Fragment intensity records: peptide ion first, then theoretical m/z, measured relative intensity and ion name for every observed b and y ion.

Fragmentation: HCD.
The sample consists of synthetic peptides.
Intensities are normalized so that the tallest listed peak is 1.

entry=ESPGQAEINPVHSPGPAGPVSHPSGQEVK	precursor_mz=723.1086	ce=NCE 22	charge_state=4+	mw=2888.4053
mass,Relative,assignment
217.082,0.06,b_2
246.181,0.03,y_2
372.698,0.01,y_7 2+
499.215,0.04,b_5
515.267,0.05,y_16 3+
570.252,0.02,b_6
589.964,0.16,y_18 3+
655.338,0.28,y_20 3+
673.820,0.02,b_13 2+
693.352,0.33,y_21 3+
699.294,0.02,b_7
722.347,0.55,b_14 2+
731.047,0.26,y_22 3+
744.389,0.02,y_7
772.397,0.26,y_16 2+
774.061,0.59,y_23 3+
797.740,1.00,y_24 3+
815.913,0.13,y_17 2+
840.426,0.06,y_25 3+
859.433,0.13,y_26 3+
884.442,0.09,y_18 2+
891.784,0.35,y_27 3+
926.421,0.02,b_9
$$$$

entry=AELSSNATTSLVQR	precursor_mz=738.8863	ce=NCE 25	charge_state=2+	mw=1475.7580
mass,Relative,assignment
175.119,0.16,y_1
201.087,0.72,b_2
303.178,0.39,y_2
314.171,0.32,b_3
401.203,0.20,b_4
402.246,0.52,y_3
488.235,0.04,b_5
495.272,0.02,y_9 2+
515.330,0.27,y_4
538.788,0.05,y_10 2+
582.304,0.09,y_11 2+
602.278,0.06,b_6
602.362,0.36,y_5
638.846,0.52,y_12 2+
673.315,0.20,b_7
703.410,0.49,y_6
774.363,0.07,b_8
804.457,1.00,y_7
875.411,0.02,b_9
875.495,0.54,y_8
962.443,0.03,b_10
989.537,0.52,y_9
1075.527,0.07,b_11
1076.569,0.64,y_10
1163.601,0.92,y_11
1174.595,0.06,b_12
1276.686,0.21,y_12
1302.654,0.03,b_13
$$$$

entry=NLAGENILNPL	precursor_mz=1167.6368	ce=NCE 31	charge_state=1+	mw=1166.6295
mass,Relative,assignment
228.134,0.45,b_2
229.155,0.22,y_2
299.171,0.24,b_3
343.198,0.12,y_3
356.193,0.08,b_4
485.235,0.56,b_5
599.278,0.48,b_6
712.362,1.00,b_7
825.446,0.28,b_8
939.489,0.14,b_9
$$$$

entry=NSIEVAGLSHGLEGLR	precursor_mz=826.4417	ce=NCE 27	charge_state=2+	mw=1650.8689
mass,Relative,assignment
175.119,0.13,y_1
202.082,0.28,b_2
288.203,0.02,y_2
315.166,0.46,b_3
345.224,0.21,y_3
444.209,0.67,b_4
474.267,0.10,y_4
519.788,0.05,y_10 2+
543.277,0.25,b_5
555.307,0.14,y_11 2+
587.351,0.06,y_5
604.841,0.23,y_12 2+
614.314,0.13,b_6
644.373,0.39,y_6
669.362,0.31,y_13 2+
671.336,0.09,b_7
725.904,0.35,y_14 2+
739.386,0.02,b_15 2+
769.420,0.15,y_15 2+
781.432,0.39,y_7
784.420,0.07,b_8
868.464,0.76,y_8
871.452,0.06,b_9
981.548,0.20,y_9
1008.511,0.06,b_10
1038.569,0.92,y_10
1065.532,0.03,b_11
1109.606,1.00,y_11
1178.616,0.04,b_12
1208.675,0.37,y_12
1307.659,0.09,b_13
1337.717,0.35,y_13
1450.801,0.03,y_14
$$$$

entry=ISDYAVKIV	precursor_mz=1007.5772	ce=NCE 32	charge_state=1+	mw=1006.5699
mass,Relative,assignment
201.123,0.07,b_2
231.170,0.07,y_2
316.150,0.43,b_3
359.265,0.70,y_3
458.334,0.18,y_4
479.214,0.21,b_4
529.371,0.07,y_5
550.251,1.00,b_5
649.319,0.60,b_6
692.434,0.08,y_6
777.414,0.26,b_7
890.498,0.87,b_8
894.493,0.04,y_8
$$$$

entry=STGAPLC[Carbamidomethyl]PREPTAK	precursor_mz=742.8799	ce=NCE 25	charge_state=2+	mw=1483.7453
mass,Relative,assignment
147.113,0.11,y_1
246.108,0.24,b_3
317.146,0.18,b_4
414.198,0.05,b_5
416.250,0.16,y_4
584.811,1.00,y_10 2+
620.329,0.13,y_11 2+
648.840,0.27,y_12 2+
687.313,0.07,b_7
699.364,0.11,y_13 2+
798.447,0.29,y_7
958.477,0.12,y_8
1069.510,0.19,b_10
1071.562,0.05,y_9
1168.614,0.62,y_10
1338.647,0.11,b_13
$$$$

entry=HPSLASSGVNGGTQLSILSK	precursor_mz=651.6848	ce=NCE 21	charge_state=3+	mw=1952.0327
mass,Relative,assignment
147.113,0.15,y_1
234.145,0.59,y_2
235.119,0.20,b_2
347.229,0.51,y_3
369.182,0.17,b_8 2+
394.747,0.11,y_7 2+
418.717,0.45,b_9 2+
435.235,0.04,b_4
445.271,0.15,y_8 2+
460.313,0.20,y_4
473.782,0.06,y_9 2+
475.738,0.16,b_10 2+
502.293,0.13,y_10 2+
504.249,0.43,b_11 2+
506.272,0.13,b_5
532.760,0.16,b_12 2+
547.345,0.57,y_5
559.314,0.67,y_11 2+
583.283,0.23,b_13 2+
593.304,0.10,b_6
608.848,0.05,y_12 2+
637.359,0.03,y_13 2+
647.313,0.17,b_14 2+
660.429,0.49,y_6
680.336,0.12,b_7
680.875,0.03,y_14 2+
703.855,0.28,b_15 2+
724.391,0.01,y_15 2+
737.358,1.00,b_8
747.371,0.11,b_16 2+
788.488,0.40,y_7
803.913,0.05,b_17 2+
836.426,0.78,b_9
860.455,0.08,b_18 2+
889.535,0.24,y_8
903.971,0.03,b_19 2+
908.494,0.02,y_19 2+
946.557,0.27,y_9
950.469,0.17,b_10
1003.578,0.47,y_10
1007.490,0.06,b_11
1064.512,0.07,b_12
1117.621,0.41,y_11
1165.560,0.04,b_13
1293.618,0.01,b_14
$$$$

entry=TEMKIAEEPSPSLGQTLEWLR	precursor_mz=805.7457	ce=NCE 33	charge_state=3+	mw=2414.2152
mass,Relative,assignment
175.119,0.26,y_1
231.098,0.32,b_2
288.203,0.14,y_2
362.138,0.09,b_3
466.723,0.03,b_8 2+
474.282,0.30,y_3
490.233,0.07,b_4
515.250,0.05,b_9 2+
603.317,0.48,b_5
603.325,0.48,y_4
650.356,0.56,y_11 2+
674.354,0.17,b_6
693.872,0.02,y_12 2+
716.409,0.28,y_5
742.399,0.05,y_13 2+
803.397,0.16,b_7
806.920,0.02,y_14 2+
817.457,0.44,y_6
932.439,0.40,b_8
945.515,0.24,y_7
1002.537,1.00,y_8
1029.492,0.02,b_9
1115.621,0.22,y_9
1116.524,0.21,b_10
1202.653,0.22,y_10
1299.706,0.33,y_11
1386.738,0.05,y_12
1470.714,0.02,b_14
1483.790,0.02,y_13
$$$$

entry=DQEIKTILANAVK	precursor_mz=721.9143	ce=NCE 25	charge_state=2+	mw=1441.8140
mass,Relative,assignment
147.113,0.20,y_1
244.093,0.28,b_2
246.181,0.15,y_2
317.218,0.05,y_3
373.135,0.73,b_3
431.261,0.08,y_4
486.219,0.35,b_4
502.298,0.16,y_5
506.787,0.03,b_9 2+
535.850,0.11,y_10 2+
563.809,0.22,b_10 2+
599.327,0.33,b_11 2+
600.372,0.21,y_11 2+
614.314,0.02,b_5
615.382,0.18,y_6
648.862,0.02,b_12 2+
664.401,1.00,y_12 2+
715.362,0.10,b_6
728.466,0.17,y_7
828.446,0.11,b_7
829.514,0.61,y_8
941.530,0.11,b_8
957.609,0.63,y_9
1012.567,0.06,b_9
1070.693,0.25,y_10
1126.610,0.05,b_10
1197.647,0.12,b_11
1199.736,0.12,y_11
1296.716,0.12,b_12
$$$$

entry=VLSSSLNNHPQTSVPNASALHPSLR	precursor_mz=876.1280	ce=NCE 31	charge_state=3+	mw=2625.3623
mass,Relative,assignment
175.119,0.15,y_1
213.160,0.57,b_2
288.203,0.04,y_2
300.192,0.14,b_3
305.177,0.08,y_5 2+
440.754,0.07,y_8 2+
472.288,0.95,y_4
476.272,0.05,y_9 2+
525.272,0.04,b_10 2+
533.294,0.10,y_10 2+
581.820,0.86,y_11 2+
609.347,0.40,y_5
683.341,0.05,b_13 2+
722.431,0.21,y_6
793.468,0.16,y_7
815.426,0.04,b_8
837.950,0.08,y_16 2+
880.500,0.36,y_8
906.479,0.03,y_17 2+
951.537,0.18,y_9
952.485,0.24,b_9
963.501,0.04,y_18 2+
1020.522,0.04,y_19 2+
1049.537,0.05,b_10
1065.580,0.15,y_10
1078.048,0.05,b_21 2+
1120.580,0.05,y_21 2+
1162.633,1.00,y_11
1164.096,0.05,y_22 2+
1207.612,0.26,y_23 2+
1261.701,0.06,y_12
1365.676,0.09,b_13
1464.744,0.19,b_14
1674.892,0.11,y_16
$$$$

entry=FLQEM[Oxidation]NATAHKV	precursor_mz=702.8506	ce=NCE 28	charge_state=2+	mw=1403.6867
mass,Relative,assignment
246.181,0.48,y_2
261.160,0.46,b_2
383.240,0.39,y_3
389.218,0.33,b_3
454.277,0.21,y_4
508.745,0.04,y_9 2+
518.261,0.14,b_4
555.325,0.25,y_5
572.774,1.00,y_10 2+
580.264,0.03,b_10 2+
626.362,0.13,y_6
629.316,0.46,y_11 2+
644.311,0.30,b_11 2+
665.296,0.04,b_5
740.405,0.23,y_7
779.339,0.05,b_6
850.376,0.05,b_7
887.440,0.34,y_8
951.424,0.04,b_8
1016.483,0.60,y_9
1022.461,0.05,b_9
1144.542,0.41,y_10
1159.520,0.17,b_10
$$$$

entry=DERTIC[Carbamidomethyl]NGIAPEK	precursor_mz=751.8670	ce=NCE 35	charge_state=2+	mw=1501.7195
mass,Relative,assignment
147.113,0.36,y_1
245.077,0.05,b_2
276.155,0.19,y_2
373.208,1.00,y_3
401.178,0.04,b_3
444.245,0.28,y_4
445.195,0.02,b_7 2+
473.706,0.15,b_8 2+
615.310,0.06,b_5
629.832,0.02,y_11 2+
694.354,0.15,y_12 2+
728.394,0.02,y_7
775.340,0.04,b_6
888.424,0.03,y_8
889.383,0.05,b_7
946.405,0.31,b_8
1059.489,0.22,b_9
1130.526,0.42,b_10
1356.621,0.03,b_12
$$$$